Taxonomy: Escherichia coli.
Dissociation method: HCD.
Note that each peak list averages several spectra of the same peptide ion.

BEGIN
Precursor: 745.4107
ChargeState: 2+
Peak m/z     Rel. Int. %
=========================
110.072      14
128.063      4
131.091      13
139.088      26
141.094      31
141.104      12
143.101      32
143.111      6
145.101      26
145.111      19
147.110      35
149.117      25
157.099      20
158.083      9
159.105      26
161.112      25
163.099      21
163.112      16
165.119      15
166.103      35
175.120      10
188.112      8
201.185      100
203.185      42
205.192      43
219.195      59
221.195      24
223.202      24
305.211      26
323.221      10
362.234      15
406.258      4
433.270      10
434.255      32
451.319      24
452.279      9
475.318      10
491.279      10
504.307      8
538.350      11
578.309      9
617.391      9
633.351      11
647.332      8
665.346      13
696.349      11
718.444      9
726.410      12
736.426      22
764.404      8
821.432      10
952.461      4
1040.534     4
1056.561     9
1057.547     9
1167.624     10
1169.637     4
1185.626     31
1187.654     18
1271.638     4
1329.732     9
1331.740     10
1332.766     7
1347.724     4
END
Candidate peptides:
  [iTRAQ8plex]-EGSSVGMSK[iTRAQ8plex] | firm, 99%
Mods: an iTRAQ 8-plex tag on the N-terminus and an iTRAQ 8-plex tag on K9
Chemical formula: C48[13C]14H108N16[15N]2O21S
Bonds covered: 8 of 8
Residues whose order the peaks leave open: none
Labelled peaks: tag ion = 305.21, a1 = 406.26, b1 = 434.26, y1 = 451.32, b2 = 491.28, y2 = 538.35, b3 = 578.31, b4-18 = 647.33, b4 = 665.35, y4 = 726.41, b5 = 764.40, b6 = 821.43, b7 = 952.46, y8 = 1056.56